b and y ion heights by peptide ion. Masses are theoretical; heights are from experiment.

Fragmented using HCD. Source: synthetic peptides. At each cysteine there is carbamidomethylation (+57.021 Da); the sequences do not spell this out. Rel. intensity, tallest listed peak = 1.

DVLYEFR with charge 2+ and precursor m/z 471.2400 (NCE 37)
[175.119,0.351] (y1)
[215.103,0.510] (b2)
[307.650,0.007] (y4++)
[322.187,0.912] (y2)
[328.187,0.029] (b3)
[451.230,0.349] (y3)
[614.293,0.927] (y4)
[727.377,1.000] (y5)

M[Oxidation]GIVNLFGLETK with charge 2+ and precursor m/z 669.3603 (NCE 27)
[147.113,0.121] (y1)
[205.064,0.254] (b2)
[248.160,0.113] (y2)
[318.148,0.887] (b3)
[377.203,0.093] (y3)
[417.217,0.145] (b4)
[490.287,0.058] (y4)
[547.309,0.206] (y5)
[644.344,0.084] (b6)
[694.377,0.350] (y6)
[807.461,0.167] (y7)
[921.504,0.573] (y8)
[1020.572,1.000] (y9)
[1133.656,0.101] (y10)
[1190.678,0.092] (y11)

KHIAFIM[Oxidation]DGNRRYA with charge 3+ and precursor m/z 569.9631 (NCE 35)
[253.118,0.019] (y2)
[266.161,0.237] (b2)
[299.179,0.007] (b5++)
[368.696,1.000] (y6++)
[379.245,0.117] (b3)
[409.219,0.040] (y3)
[426.210,0.032] (y7++)
[450.282,0.023] (b4)
[499.727,0.009] (y8++)
[556.269,0.036] (y9++)
[597.351,0.027] (b5)
[629.803,0.139] (y10++)
[665.322,0.685] (y11++)
[721.864,0.691] (y12++)
[736.385,0.114] (y6)
[790.394,0.419] (y13++)
[851.412,0.009] (y7)

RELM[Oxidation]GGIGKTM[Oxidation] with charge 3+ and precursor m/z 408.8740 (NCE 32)
[166.053,0.148] (y1)
[267.101,0.303] (y2)
[273.639,0.241] (b4++)
[283.154,0.012] (y5++)
[286.151,0.251] (b2)
[302.150,0.084] (b5++)
[395.196,0.064] (y3)
[399.235,1.000] (b3)
[452.217,0.562] (y4)
[546.270,0.055] (b4)
[565.301,0.100] (y5)
[603.292,0.060] (b5)
[622.323,0.031] (y6)
[660.313,0.254] (b6)
[679.344,0.091] (y7)

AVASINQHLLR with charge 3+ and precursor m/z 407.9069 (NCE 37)
[171.113,0.482] (b2)
[175.119,0.542] (y1)
[242.150,0.031] (b3)
[269.677,0.106] (y4++)
[288.203,0.350] (y2)
[390.727,0.120] (y6++)
[401.287,0.438] (y3)
[447.269,0.034] (y7++)
[490.785,0.032] (y8++)
[526.304,0.008] (y9++)
[538.346,0.674] (y4)
[666.405,0.394] (y5)
[780.448,1.000] (y6)
[893.532,0.155] (y7)
[980.564,0.053] (y8)
[1051.601,0.009] (y9)

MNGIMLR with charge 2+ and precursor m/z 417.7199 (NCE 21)
[175.119,0.084] (y1)
[246.091,0.356] (b2)
[266.667,0.003] (y4++)
[288.203,0.105] (y2)
[295.178,0.006] (y5++)
[303.112,0.131] (b3)
[352.200,0.042] (y6++)
[416.196,0.038] (b4)
[419.243,0.803] (y3)
[532.328,0.110] (y4)
[547.237,0.003] (b5)
[589.349,1.000] (y5)
[703.392,0.691] (y6)

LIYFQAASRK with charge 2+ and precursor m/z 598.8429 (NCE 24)
[147.113,0.062] (y1)
[227.175,0.301] (b2)
[390.239,0.158] (b3)
[390.246,0.158] (y3)
[404.227,0.115] (y7++)
[461.283,0.078] (y4)
[485.759,1.000] (y8++)
[532.320,0.183] (y5)
[542.301,0.097] (y9++)
[660.379,0.221] (y6)
[807.440,0.339] (b7)
[807.447,0.339] (y7)
[970.510,0.615] (y8)
[1050.573,0.069] (b9)

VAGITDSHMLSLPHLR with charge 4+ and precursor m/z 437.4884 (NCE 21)
[171.113,0.406] (b2)
[175.119,0.012] (y1)
[213.135,0.004] (y3++)
[228.134,0.042] (b3)
[261.661,0.185] (y4++)
[288.203,0.019] (y2)
[318.203,0.017] (y5++)
[341.218,0.014] (b4)
[361.719,0.015] (y6++)
[368.543,0.008] (y9+++)
[397.554,0.091] (y10+++)
[418.261,0.015] (y7++)
[425.262,0.034] (y3)
[435.896,0.014] (y11+++)
[469.578,0.328] (y12+++)
[483.781,0.019] (y8++)
[507.273,0.145] (y13+++)
[522.315,0.345] (y4)
[526.280,1.000] (y14+++)
[549.959,0.558] (y15+++)
[552.311,0.040] (y9++)
[557.293,0.010] (b6)
[595.827,0.089] (y10++)
[635.399,0.024] (y5)
[644.325,0.007] (b7)
[653.340,0.141] (y11++)
[703.864,0.954] (y12++)
[722.431,0.069] (y6)
[760.406,0.049] (y13++)
[781.384,0.003] (b8)
[788.917,0.075] (y14++)
[835.515,0.035] (y7)
[966.555,0.020] (y8)

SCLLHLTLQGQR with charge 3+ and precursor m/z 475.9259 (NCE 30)
[175.119,0.488] (y1)
[248.070,0.475] (b2)
[303.178,0.035] (y2)
[306.152,0.059] (b5++)
[360.199,0.662] (y3)
[361.154,0.105] (b3)
[474.238,0.028] (b4)
[476.770,1.000] (y8++)
[488.258,0.773] (y4)
[533.312,0.225] (y9++)
[589.854,0.309] (y10++)
[601.342,0.483] (y5)
[611.297,0.156] (b5)
[669.869,0.188] (y11++)
[702.389,0.841] (y6)
[724.381,0.079] (b6)
[815.473,0.703] (y7)
[825.429,0.174] (b7)
[938.513,0.027] (b8)
[952.532,0.215] (y8)
[1065.616,0.029] (y9)

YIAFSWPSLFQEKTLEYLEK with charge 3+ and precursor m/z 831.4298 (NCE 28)
[147.113,0.045] (y1)
[276.155,0.050] (y2)
[277.155,0.420] (b2)
[348.192,0.260] (b3)
[389.239,0.042] (y3)
[495.260,0.029] (b4)
[552.303,0.056] (y4)
[681.345,0.014] (y5)
[714.374,0.013] (y11++)
[794.429,0.017] (y6)
[799.406,0.016] (b13++)
[814.432,0.035] (y13++)
[862.959,0.860] (y14++)
[895.477,0.043] (y7)
[955.999,0.289] (y15++)
[999.515,0.432] (y16++)
[1023.572,0.039] (y8)
[1073.049,0.308] (y17++)
[1108.567,0.785] (y18++)
[1109.067,1.000] (b18++)
[1165.109,0.040] (y19++)
[1280.673,0.039] (y10)
[1427.742,0.044] (y11)
[1724.911,0.046] (y14)

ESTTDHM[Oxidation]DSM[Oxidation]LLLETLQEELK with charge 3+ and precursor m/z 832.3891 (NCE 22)
[147.113,0.188] (y1)
[217.082,0.032] (b2)
[260.197,0.153] (y2)
[389.239,0.072] (y3)
[495.261,0.040] (y8++)
[518.282,0.205] (y4)
[551.803,0.101] (y9++)
[584.200,0.380] (b10++)
[608.345,0.063] (y10++)
[640.742,0.877] (b11++)
[646.341,0.406] (y5)
[697.284,1.000] (b12++)
[753.826,0.542] (b13++)
[759.425,0.355] (y6)
[818.347,0.371] (b14++)
[868.871,0.162] (b15++)
[989.515,0.925] (y8)
[1053.964,0.047] (b18++)
[1102.599,0.776] (y9)
[1118.485,0.067] (b19++)
[1167.393,0.056] (b10)
[1175.027,0.057] (b20++)
[1215.683,0.157] (y10)
[1280.477,0.120] (b11)
[1393.561,0.118] (b12)

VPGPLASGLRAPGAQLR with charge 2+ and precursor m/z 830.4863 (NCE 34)
[175.119,1.000] (y1)
[197.128,0.183] (b2)
[254.150,0.102] (b3)
[288.203,0.101] (y2)
[351.203,0.043] (b4)
[464.287,0.063] (b5)
[487.299,0.028] (y4)
[491.301,0.040] (y9++)
[535.324,0.070] (b6)
[544.320,0.049] (y5)
[563.328,0.045] (y11++)
[598.847,0.070] (y12++)
[641.373,0.460] (y6)
[686.888,0.142] (b15++)
[703.915,0.154] (y14++)
[712.410,0.423] (y7)
[732.426,0.242] (y15++)
[780.952,0.716] (y16++)
[792.461,0.049] (b9)
[948.562,0.118] (b10)
[1019.600,0.072] (b11)
[1038.617,0.041] (y10)
[1125.649,0.033] (y11)
[1244.711,0.032] (b14)
[1372.770,0.082] (b15)
[1463.844,0.046] (y15)
[1485.854,0.155] (b16)

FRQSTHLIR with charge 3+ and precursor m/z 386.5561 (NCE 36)
[175.119,0.659] (y1)
[216.621,0.019] (b3++)
[260.137,0.006] (b4++)
[269.677,0.282] (y4++)
[288.203,0.479] (y2)
[304.177,0.255] (b2)
[320.200,0.007] (y5++)
[379.191,0.033] (b6++)
[401.287,1.000] (y3)
[432.235,0.117] (b3)
[435.733,0.007] (b7++)
[492.275,0.031] (b8++)
[505.796,0.008] (y8++)
[519.267,0.116] (b4)
[538.346,0.302] (y4)
[620.315,0.145] (b5)
[639.394,0.041] (y5)
[726.426,0.035] (y6)
[757.374,0.040] (b6)